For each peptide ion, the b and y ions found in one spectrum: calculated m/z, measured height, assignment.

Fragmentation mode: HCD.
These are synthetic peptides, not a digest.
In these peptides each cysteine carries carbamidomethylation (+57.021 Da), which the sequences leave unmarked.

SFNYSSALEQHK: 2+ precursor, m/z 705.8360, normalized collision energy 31
[
899.46,100 "y8"
235.11,68 "b2"
812.43,55 "y7"
349.15,52 "b3"
1062.52,40 "y9"
284.17,34 "y2"
654.36,29 "y5"
541.27,28 "y4"
725.39,26 "y6"
1176.56,25 "y10"
588.79,15 "y10 2+"
412.23,14 "y3"
147.11,14 "y1"
531.76,13 "y9 2+"
512.21,9 "b4"
450.23,7 "y8 2+"
870.40,6 "b8"
]

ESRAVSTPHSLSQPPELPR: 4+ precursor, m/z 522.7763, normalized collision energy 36
[
611.35,100 "y5"
526.76,39 "b10 2+"
354.71,34 "y6 2+"
483.24,28 "b9 2+"
514.30,25 "y4"
731.37,25 "b7"
708.40,24 "y6"
385.26,24 "y3"
626.82,20 "b12 2+"
306.18,19 "y5 2+"
272.17,13 "y2"
175.12,9 "y1"
583.30,9 "b11 2+"
690.85,7 "b13 2+"
965.48,6 "b9"
543.29,5 "b5"
630.32,2 "b6"
373.18,2 "b3"
1052.51,1 "b10"
366.19,1 "b7 2+"
]

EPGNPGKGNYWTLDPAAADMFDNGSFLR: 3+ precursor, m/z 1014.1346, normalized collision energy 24
[
756.35,100 "y14 2+"
1511.69,68 "y14"
955.46,50 "y8"
1272.57,49 "y11"
1201.53,45 "y10"
765.35,41 "b14 2+"
1273.59,36 "y23 2+"
808.39,35 "y7"
1086.50,26 "y9"
1529.70,21 "b14"
1414.64,21 "y13"
1414.68,21 "b13"
884.92,21 "b17 2+"
1343.60,20 "y12"
426.20,19 "b9 2+"
693.37,18 "y6"
920.93,17 "y17 2+"
1626.72,17 "y15"
1626.75,17 "b15"
813.86,14 "y15 2+"
175.12,13 "y1"
579.32,11 "y5"
651.30,11 "b12 2+"
920.44,11 "b18 2+"
849.40,11 "b16 2+"
435.27,10 "y3"
284.12,10 "b3"
870.41,9 "y16 2+"
398.17,8 "b4"
]

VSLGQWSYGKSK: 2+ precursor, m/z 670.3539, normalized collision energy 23
[
577.30,100 "y10 2+"
620.82,86 "y11 2+"
1040.52,54 "y9"
855.44,48 "y7"
669.36,41 "y6"
520.76,27 "y9 2+"
234.14,23 "y2"
187.11,19 "b2"
1153.60,17 "y10"
983.49,16 "y8"
419.26,13 "y4"
582.32,12 "y5"
485.27,11 "b5"
1106.56,9 "b10"
357.21,8 "b4"
147.11,7 "y1"
1193.59,7 "b11"
1240.63,6 "y11"
362.24,4 "y3"
921.45,3 "b8"
492.25,2 "y8 2+"
978.47,2 "b9"
758.38,2 "b7"
597.30,1 "b11 2+"
300.19,1 "b3"
]

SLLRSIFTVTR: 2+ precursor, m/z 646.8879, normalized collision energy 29
[
175.12,100 "y1"
201.12,72 "b2"
823.47,69 "y7"
314.21,68 "b3"
1118.66,42 "b10"
623.35,40 "y5"
1017.61,37 "b9"
817.49,25 "b7"
918.54,16 "b8"
470.31,15 "b4"
276.17,8 "y2"
]

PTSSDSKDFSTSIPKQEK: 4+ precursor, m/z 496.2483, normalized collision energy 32
[
629.36,100 "y5"
315.18,53 "y5 2+"
488.20,24 "b5"
498.93,20 "y13 3+"
199.11,16 "b2"
640.33,16 "y11 2+"
404.21,15 "y3"
628.98,14 "y17 3+"
595.30,13 "y16 3+"
532.31,11 "y4"
509.28,8 "y9 2+"
147.11,7 "y1"
829.48,5 "y7"
373.17,5 "b4"
742.45,5 "y6"
582.82,5 "y10 2+"
409.68,5 "b8 2+"
465.77,4 "y8 2+"
575.23,4 "b6"
848.92,3 "y15 2+"
930.53,3 "y8"
526.73,3 "b10 2+"
469.92,3 "y12 3+"
805.41,3 "y14 2+"
1017.56,3 "y9"
577.25,3 "b11 2+"
276.16,3 "y2"
620.77,3 "b12 2+"
286.14,2 "b3"
704.38,2 "y12 2+"
747.89,2 "y13 2+"
566.28,2 "y15 3+"
371.73,2 "y6 2+"
892.44,2 "y16 2+"
703.33,2 "b7"
818.35,2 "b8"
415.24,1 "y7 2+"
1240.53,1 "b12"
352.17,1 "b7 2+"
537.27,1 "y14 3+"
]

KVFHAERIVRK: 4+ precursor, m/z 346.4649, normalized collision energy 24
[
418.92,100 "y10 3+"
436.28,89 "y7 2+"
504.81,48 "y8 2+"
385.90,38 "y9 3+"
336.87,30 "y8 3+"
578.34,22 "y9 2+"
400.76,13 "y6 2+"
256.65,4 "b4 2+"
336.24,3 "y5 2+"
412.92,3 "b10 3+"
291.19,3 "y7 3+"
583.34,2 "b5"
375.24,2 "b3"
515.37,1 "y4"
512.30,1 "b4"
402.28,1 "y3"
290.16,1 "b7 3+"
147.11,1 "y1"
]